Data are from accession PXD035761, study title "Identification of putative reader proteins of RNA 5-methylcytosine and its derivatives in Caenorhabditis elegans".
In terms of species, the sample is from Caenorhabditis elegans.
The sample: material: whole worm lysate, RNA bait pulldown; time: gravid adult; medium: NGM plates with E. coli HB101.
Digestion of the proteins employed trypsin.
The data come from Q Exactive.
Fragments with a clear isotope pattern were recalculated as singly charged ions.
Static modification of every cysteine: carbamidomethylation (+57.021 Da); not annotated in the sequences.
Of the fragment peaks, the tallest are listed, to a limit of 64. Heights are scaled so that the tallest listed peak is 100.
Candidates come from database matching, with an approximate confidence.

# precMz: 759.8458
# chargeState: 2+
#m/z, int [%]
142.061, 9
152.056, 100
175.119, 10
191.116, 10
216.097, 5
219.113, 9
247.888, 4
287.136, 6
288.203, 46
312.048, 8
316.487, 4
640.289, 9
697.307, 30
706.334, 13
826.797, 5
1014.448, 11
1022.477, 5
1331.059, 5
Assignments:
y1	175.119
a2	191.116
b2	219.113
int. ASQ	287.136
y5	640.289
y6	697.307
y9	1014.448
Rank 1: FASQAGM[Oxidation]IGFGTCR (prob. 90%)
Modified residues: oxidation on M7
Calculated mass: 1517.6755 Da
Explained intensity: 29%
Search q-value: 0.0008
Protein: Protein unc-87 (unc-87, P37806)
Protein positions: 481-494
Residues the ladder does not order: F1-A2, S3-A5, G6-I8, F10-C13